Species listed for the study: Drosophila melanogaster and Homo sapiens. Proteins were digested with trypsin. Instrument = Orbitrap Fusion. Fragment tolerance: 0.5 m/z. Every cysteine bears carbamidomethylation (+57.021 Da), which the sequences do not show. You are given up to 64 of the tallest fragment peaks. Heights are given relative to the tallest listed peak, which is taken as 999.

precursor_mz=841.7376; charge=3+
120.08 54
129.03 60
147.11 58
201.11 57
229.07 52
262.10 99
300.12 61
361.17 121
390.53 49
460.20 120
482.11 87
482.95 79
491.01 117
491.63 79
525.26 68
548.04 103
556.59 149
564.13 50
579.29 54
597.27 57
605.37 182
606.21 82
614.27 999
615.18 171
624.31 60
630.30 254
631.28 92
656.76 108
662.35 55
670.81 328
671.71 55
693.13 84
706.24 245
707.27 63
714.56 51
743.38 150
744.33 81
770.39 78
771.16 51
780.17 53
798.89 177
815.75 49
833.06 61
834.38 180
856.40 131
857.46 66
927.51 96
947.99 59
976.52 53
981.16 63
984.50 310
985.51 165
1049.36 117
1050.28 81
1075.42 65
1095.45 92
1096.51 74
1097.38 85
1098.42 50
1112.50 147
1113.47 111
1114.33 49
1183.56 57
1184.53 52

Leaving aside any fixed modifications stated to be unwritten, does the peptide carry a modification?
Modifications to report: none.

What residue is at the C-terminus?
It is lysine (K).

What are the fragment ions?
147.11: y1 +K
262.10: y2 +D
361.17: y3 +V
460.20: y4 +V
630.30: y6 +GL
743.38: y7 +L
856.40: y8 +L
927.51: y9 +A
984.50: y10 +G
1112.50: y11 +Q
1183.56: y12 +A
564.13: b4
693.13: b5 +E
780.17: b6 +S
390.53: b6^2
981.16: b8 +SN
491.01: b8^2
614.27: b10^2 +MD
670.81: b11^2 +L
770.39: b13^2 +AQ
798.89: b14^2 +G
834.38: b15^2 +A
129.03: y1-18
706.24: b12^2 or y14^2
631.28: y6 13C
744.33: y7 13C
857.46: y8 13C
985.51: y10 13C

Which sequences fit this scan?
HCHEESSNMDLAQGALLGLVVDK 99%

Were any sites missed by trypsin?
Count: 0.

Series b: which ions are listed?
b4, b5, b6, b8, b10, b11, b13, b14 and b15.

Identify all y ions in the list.
y1, y2, y3, y4, y6, y7, y8, y9, y10, y11 and y12.

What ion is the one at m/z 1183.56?
The ion observed at m/z 1183.56 is y12. It represents the last 12 residues (AQGALLGLVVDK), charge 1+.